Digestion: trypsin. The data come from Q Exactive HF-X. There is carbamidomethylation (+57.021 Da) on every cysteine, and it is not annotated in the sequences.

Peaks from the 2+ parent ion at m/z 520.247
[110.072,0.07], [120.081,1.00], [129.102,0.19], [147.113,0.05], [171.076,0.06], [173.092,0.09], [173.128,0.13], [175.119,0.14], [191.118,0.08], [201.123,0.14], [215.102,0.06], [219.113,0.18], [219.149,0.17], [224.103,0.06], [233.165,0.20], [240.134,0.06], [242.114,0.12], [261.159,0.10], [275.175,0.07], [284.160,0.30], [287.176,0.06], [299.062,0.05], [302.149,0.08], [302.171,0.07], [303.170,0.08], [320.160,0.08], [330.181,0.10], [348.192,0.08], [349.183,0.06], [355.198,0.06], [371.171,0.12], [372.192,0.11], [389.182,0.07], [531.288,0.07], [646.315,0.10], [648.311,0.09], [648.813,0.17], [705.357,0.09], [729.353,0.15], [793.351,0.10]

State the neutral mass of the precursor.
First m/z − 1.00728, then × 2: 1038.479 Da.

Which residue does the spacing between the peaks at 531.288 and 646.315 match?
The observed gap, 115.027, agrees with the residue mass of aspartate (D), 115.027.

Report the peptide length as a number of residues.
Residue count: 8.

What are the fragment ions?
175.119 y1 +R, 531.288 y4 +IQD, 646.315 y5 +D, 793.351 y6 +M(ox), 729.353 y6-64, 330.181 b3-64, 219.149 a2, 120.081 Imm-F

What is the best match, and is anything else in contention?
FVM(ox)DIQDR
Confidence in the match: very strong, 99%